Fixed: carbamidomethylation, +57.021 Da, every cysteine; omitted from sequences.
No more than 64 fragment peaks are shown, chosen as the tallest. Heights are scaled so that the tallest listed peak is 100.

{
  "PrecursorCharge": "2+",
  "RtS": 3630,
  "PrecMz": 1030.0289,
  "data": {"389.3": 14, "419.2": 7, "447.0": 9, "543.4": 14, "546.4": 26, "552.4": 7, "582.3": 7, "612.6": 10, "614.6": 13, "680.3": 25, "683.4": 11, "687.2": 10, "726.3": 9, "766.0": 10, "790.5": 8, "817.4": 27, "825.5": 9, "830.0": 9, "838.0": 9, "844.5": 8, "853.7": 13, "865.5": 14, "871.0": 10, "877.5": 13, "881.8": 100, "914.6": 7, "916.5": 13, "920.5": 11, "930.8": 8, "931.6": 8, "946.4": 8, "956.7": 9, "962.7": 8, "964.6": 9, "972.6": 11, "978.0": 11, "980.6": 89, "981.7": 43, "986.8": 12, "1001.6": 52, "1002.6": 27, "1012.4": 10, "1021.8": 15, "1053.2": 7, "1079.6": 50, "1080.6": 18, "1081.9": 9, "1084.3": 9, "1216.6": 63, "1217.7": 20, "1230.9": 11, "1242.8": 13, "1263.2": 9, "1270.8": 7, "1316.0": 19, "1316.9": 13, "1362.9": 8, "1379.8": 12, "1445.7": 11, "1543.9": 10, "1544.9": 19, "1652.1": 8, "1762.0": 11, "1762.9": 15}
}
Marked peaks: 389.3 (y3); 552.4 (y4); 680.3 (y5); 726.3 (b7-H2O); 817.4 (y6); 825.5 (b8-H2O); 881.8 (y14(2+)); 972.6 (y16-H2O(2+)); 980.6 (y7 or b9); 1079.6 (y8); 1080.6 (y8 isotope); 1216.6 (y9); 1217.7 (y9 isotope); 1242.8 (b11); 1379.8 (b12); 1762.0 (y14)
What it could be:
1. PTVPEGYVHVYHQYTIR (confidence 0.99)
Chemical formula: C96H139N25O26
Calculated mass: 2058.0323 Da
Error: +5.3 ppm
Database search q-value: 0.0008
Order not fixed by the main ion series: P1-V3, P4-V8, V10-Y11, T15-R17

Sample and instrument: The biological source of the sample is Cutibacterium granulosum DSM 20700. Peptides were generated by digestion with trypsin. The fragmentation method was CID, and the measurements were made on Orbitrap Fusion Lumos. Expect fragment mass errors of up to 0.5 m/z.